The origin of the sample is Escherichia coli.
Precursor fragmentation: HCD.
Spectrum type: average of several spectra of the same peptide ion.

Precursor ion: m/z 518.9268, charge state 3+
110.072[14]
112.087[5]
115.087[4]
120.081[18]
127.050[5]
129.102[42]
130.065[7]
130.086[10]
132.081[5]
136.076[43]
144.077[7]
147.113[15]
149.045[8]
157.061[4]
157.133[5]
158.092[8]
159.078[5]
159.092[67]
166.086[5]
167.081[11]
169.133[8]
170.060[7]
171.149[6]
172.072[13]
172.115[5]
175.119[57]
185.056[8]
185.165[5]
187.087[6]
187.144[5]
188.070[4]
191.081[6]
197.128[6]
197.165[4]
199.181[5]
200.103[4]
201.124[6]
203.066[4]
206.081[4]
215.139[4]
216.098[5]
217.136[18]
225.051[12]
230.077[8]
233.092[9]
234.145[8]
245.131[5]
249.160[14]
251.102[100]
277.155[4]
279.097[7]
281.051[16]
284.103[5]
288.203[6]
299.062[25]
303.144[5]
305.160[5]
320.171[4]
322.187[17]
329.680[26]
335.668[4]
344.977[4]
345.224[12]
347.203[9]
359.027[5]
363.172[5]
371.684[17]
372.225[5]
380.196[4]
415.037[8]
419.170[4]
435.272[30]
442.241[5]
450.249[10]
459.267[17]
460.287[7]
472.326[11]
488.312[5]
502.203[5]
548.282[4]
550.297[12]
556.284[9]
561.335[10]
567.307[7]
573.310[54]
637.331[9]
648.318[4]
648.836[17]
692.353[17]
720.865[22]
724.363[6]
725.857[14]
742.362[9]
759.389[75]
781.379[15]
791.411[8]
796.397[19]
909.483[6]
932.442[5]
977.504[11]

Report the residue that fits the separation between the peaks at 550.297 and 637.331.
The interval measures 87.034 and matches serine (S), residue mass 87.032.

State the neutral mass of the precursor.
(m/z − 1.00728) × 3 = 1553.759 Da.

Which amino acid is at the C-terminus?
It is arginine (R).

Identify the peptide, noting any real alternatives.
* NGSYRPVGSSDLFR, near certain, 99%

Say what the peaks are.
y1 +R = 175.119, y2 +F = 322.187, y3 +L = 435.272, y4 +D = 550.297, y5 +S = 637.331, y6 +S = 724.363, y7 +G = 781.379, y9 +PV = 977.504, y10(2+) +R = 567.307, y11(2+) +Y = 648.836, y12(2+) +S = 692.353, y13(2+) +G = 720.865, b2 +NG = 172.072, y1-NH3 = 158.092, y2-NH3 = 305.160, a2 = 144.077, immonium R-NH3 = 112.087, immonium F = 120.081, immonium Y = 136.076

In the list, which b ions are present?
b2.

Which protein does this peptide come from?
RNase E specificity factor CsrD (csrD, P13518), residues 92 to 105.